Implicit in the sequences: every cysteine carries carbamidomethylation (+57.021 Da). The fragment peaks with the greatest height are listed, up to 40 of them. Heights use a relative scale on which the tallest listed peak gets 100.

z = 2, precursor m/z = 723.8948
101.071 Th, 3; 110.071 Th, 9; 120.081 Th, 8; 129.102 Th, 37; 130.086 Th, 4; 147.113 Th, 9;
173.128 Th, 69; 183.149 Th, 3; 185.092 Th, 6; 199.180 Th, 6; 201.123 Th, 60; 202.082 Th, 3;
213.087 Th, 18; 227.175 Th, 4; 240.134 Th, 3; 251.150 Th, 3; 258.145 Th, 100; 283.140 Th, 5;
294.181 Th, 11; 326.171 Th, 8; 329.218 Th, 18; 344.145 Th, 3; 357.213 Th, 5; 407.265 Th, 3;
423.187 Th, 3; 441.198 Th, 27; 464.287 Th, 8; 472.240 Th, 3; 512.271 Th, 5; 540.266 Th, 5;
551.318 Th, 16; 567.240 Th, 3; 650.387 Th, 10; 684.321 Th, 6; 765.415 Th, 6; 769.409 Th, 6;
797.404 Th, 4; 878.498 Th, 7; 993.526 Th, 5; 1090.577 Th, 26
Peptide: SLGVPDLDVSGLFK
Estimated confidence: high, 99%
Other possibilities: none in contention
Modified residues: none
Calculated monoisotopic mass: 1445.7766 Da
Bonds covered: 12 of 13
Protein: Lysophosphatidylcholine acyltransferase 2 (LPCAT2, Q7L5N7)
Protein positions: 460-473
Peak assignments:
120.081 F immonium
129.102 y(1)-H2O+
130.086 y(1)-NH3+
147.113 y(1)+
173.128 a(2)+
185.092 int. PD-CO
201.123 b(2)+
213.087 int. PD
240.134 b(3)-H2O+
258.145 b(3)+
294.181 y(2)+
326.171 int. PDL
329.218 a(4)+
344.145 int. DLD
357.213 b(4)+
407.265 y(3)+
441.198 int. PDLD
464.287 y(4)+
540.266 int. PDLDV
551.318 y(5)+
650.387 y(6)+
765.415 y(7)+
769.409 a(8)+
797.404 b(8)+
878.498 y(8)+
993.526 y(9)+
1090.577 y(10)+

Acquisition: The sample material stems from Homo sapiens. Conditions of this sample: clinical group: histologically normal; time: adult; material: monocytes; extract: basic reversed-phase peptide fractionation; method: basic reversed-phase fractionation, LTQ Orbitrap Velos; fraction: 02. Precursors were fragmented using HCD.